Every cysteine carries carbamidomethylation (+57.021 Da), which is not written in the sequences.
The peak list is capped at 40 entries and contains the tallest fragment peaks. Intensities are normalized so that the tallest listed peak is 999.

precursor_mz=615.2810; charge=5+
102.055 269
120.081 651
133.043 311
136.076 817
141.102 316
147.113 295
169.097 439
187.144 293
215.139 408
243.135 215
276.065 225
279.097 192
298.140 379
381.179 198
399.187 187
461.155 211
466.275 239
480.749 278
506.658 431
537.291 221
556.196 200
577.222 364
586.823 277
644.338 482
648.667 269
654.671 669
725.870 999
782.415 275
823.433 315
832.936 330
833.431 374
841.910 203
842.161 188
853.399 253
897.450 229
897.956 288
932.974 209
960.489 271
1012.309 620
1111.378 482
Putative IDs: {"CRMECCDVPAETLYDVLHDIEYRK": "firm"}
Formula: C129H202N36O43S4
Calculated mass: 3071.3609 Da
Cleavages seen: 15 of 23
Measured neutral mass: 3071.369 Da
Order taken from the database: C1-E4, C5-D7, D19-E21, Y22-R23
Fragment assignments: 725.87 (y11^2), 136.08 (imm(Y)), 654.67 (y16^3), 1012.31 (b7), 1111.38 (b8), 644.34 (y10^2), 169.10 (int PA), 506.66 (b7^2), 215.14 (int TL), 298.14 (int PAE), 833.43 (y13^2 isotope), 577.22 (b4), 832.94 (y13^2), 141.10 (int PA-CO), 823.43 (y6), 133.04 (a1), 147.11 (y1), 187.14 (int TL-CO), 897.96 (y14^2 isotope), 480.75 (y7^2), 586.82 (y9^2), 782.42 (y12^2), 960.49 (y7), 102.06 (imm(E)), 466.28 (y3), 897.45 (y14^2), 276.07 (int CD), 537.29 (y8^2), 243.14 (int IE), 932.97 (y15^2), 556.20 (b8^2), 279.10 (int YD), 399.19 (int PAET)

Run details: Sample origin: Homo sapiens. Recorded for this sample: material: colorectal tissue, microdissected cells (FFPE); clinical group: adenoma. The digesting enzyme was trypsin. The fragmentation method was HCD.